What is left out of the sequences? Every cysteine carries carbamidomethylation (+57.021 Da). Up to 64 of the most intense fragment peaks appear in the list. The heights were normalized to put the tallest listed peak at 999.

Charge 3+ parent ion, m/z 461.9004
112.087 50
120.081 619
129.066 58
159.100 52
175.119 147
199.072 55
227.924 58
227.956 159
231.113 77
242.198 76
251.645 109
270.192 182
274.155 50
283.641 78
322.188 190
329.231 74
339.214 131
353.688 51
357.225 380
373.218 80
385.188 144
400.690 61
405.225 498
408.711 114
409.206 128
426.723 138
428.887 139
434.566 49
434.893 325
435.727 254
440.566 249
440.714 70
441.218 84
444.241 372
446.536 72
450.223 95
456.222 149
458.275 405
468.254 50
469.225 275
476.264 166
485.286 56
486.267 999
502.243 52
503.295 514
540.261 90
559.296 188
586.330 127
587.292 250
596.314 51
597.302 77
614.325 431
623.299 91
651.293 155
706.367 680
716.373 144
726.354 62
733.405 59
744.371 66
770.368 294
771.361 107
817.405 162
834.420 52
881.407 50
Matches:
1. RISEQFT[Dehydrated]AM[Oxidation]FR - 90%
Modified residues: dehydration on T7 and oxidation on M9
Theoretical neutral mass: 1382.6765 Da
Explained intensity: 61%
Order taken from the database: R1-I2
Identified fragments: R-NH3 immonium 112.09, F immonium 120.08, y_1 175.12, a_2 242.20, b_2 270.19, y_2 322.19, a_3 329.23, b_3-H2O 339.21, b_3 357.23, y_3-CH4SO 405.23, prec-CH4SO^3 440.57, y_7-H2O^2 440.71, prec-NH3^3 456.22, a_4 458.28, b_4-H2O 468.25, y_3 469.23, y_4-CH4SO 476.26, b_4 486.27, y_4 540.26, y_5-CH4SO 559.30, a_5 586.33, b_5-H2O 596.31, b_5-NH3 597.30, b_5 614.33, y_5 623.30, y_6-CH4SO 706.37, b_6-NH3 744.37, y_6 770.37, y_7-NH3 881.41

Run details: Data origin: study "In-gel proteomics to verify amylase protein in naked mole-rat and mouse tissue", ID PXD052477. The study covers Mus musculus and Heterocephalus glaber. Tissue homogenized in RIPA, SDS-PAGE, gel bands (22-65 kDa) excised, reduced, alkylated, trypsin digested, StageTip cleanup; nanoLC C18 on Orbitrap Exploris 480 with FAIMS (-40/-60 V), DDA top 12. The sample: extract: in-gel tryptic digest. The protease used was trypsin. Fragmentation by HCD; spectra measured on Orbitrap Exploris 480.